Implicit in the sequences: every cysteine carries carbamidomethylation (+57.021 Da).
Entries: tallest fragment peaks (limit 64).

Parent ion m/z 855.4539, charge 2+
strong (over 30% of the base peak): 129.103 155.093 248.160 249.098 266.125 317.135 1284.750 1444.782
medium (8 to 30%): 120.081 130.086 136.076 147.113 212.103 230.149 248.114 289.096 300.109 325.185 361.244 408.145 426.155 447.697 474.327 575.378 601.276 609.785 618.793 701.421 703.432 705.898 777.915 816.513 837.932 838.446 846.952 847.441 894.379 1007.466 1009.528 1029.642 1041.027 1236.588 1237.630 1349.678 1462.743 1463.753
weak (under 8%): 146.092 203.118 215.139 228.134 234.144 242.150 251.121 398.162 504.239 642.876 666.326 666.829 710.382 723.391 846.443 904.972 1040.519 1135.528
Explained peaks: 147.113 -> y1+ +K, 248.160 -> y2+ +T, 361.244 -> y3+ +L, 474.327 -> y4+ +L, 575.378 -> y5+ +T, 703.432 -> y6+ +Q, 816.513 -> y7+ +L, 1284.750 -> y12+, 642.876 -> y12++, 1444.782 -> y13+ +C, 266.125 -> b2+ +HQ, 426.155 -> b3+ +C, 398.162 -> b7++, 894.379 -> b8+ +V, 447.697 -> b8++, 1007.466 -> b9+ +L, 504.239 -> b9++, 1135.528 -> b10+ +Q, 1236.588 -> b11+ +T, 618.793 -> b11++, 1462.743 -> b13+ +LL, 129.103 -> y1-H2O+, 130.086 -> y1-NH3+, 230.149 -> y2-H2O+, 777.915 -> y14-H2O++, 248.114 -> b2-H2O+, 249.098 -> b2-NH3+, 408.145 -> b3-H2O+, 609.785 -> b11-H2O++, 666.326 -> b12-H2O++, 846.443 -> p-H2O++, 215.139 -> int. TL, 242.150 -> int. LQ, 289.096 -> int. QC, 666.829 -> b12-H2O++ 13C, 1463.753 -> b13+ 13C
ID: HQCPSANVLQTLLTK
Chance of being right: 0.99
Molecular formula: C73H124N22O23S
Calculated monoisotopic mass: 1708.8930 Da
Error: +0.1 ppm
Explained intensity: 68%
Backbone bonds with an ion: 10 of 14
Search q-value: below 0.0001
From protein: Adenylyl cyclase-associated protein (NEMVEDRAFT_v1g161560, A7RQH5)
Protein positions: 90-104
Neutral mass: 1708.893 Da
Order not shown by the fragments: H1-Q2, P4-N7

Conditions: Species sampled: Nematostella vectensis. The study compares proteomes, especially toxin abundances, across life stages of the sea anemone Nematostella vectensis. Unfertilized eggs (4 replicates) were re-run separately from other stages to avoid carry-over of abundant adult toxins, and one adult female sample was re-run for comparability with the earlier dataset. Digestion protease: trypsin. The mass spectrometer used was Q Exactive, with HCD as the fragmentation method.